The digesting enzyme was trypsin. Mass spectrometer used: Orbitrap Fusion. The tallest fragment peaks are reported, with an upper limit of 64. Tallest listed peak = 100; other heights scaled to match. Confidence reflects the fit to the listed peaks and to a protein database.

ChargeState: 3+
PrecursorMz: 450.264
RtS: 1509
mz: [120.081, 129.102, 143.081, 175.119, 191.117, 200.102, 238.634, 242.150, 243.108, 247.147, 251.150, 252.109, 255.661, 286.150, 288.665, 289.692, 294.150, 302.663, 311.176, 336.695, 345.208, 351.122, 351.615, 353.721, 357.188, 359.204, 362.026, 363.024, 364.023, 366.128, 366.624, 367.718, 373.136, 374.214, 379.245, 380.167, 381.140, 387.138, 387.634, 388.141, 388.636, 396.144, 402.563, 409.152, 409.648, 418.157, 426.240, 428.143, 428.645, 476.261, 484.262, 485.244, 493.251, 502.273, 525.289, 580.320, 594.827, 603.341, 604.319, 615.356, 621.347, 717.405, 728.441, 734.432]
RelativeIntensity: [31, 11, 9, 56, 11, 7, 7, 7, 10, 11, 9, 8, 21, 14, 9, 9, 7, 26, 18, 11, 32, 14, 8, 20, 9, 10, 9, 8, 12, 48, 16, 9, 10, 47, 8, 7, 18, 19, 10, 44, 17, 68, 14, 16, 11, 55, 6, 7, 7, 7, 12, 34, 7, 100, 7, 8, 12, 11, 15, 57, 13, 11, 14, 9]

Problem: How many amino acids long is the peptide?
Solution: The peptide is 11 residues long.

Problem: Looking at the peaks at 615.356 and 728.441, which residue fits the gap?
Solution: Measured gap 113.085 versus residue mass 113.084: a match to leucine or isoleucine (L/I).

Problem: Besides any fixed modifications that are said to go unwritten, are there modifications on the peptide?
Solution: None.

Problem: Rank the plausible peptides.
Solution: {"KLHNQLLQAQR": 0.99}

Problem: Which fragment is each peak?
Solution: 175.119 y1+, 200.102 internal QA, 238.634 b4-NH3++, 242.150 internal QL, 243.108 internal NQ, 247.147 b4++, 251.150 internal LH, 252.109 internal HN, 286.150 y2-NH3+, 302.663 b5-NH3++, 311.176 b5++, 357.188 y3-NH3+, 359.204 b6-NH3++, 367.718 b6++, 374.214 y3+, 379.245 b3+, 380.167 internal HNQ, 476.261 b4-NH3+, 484.262 y4-H2O+, 485.244 y4-NH3+, 493.251 internal LHNQ, 502.273 y4+, 603.341 b5-H2O+, 604.319 b5-NH3+, 615.356 y5+, 621.347 b5+, 717.405 b6-NH3+, 728.441 y6+, 734.432 b6+

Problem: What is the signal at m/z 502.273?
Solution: m/z 502.273 represents y4+, namely the last 4 residues (QAQR), charge 1+.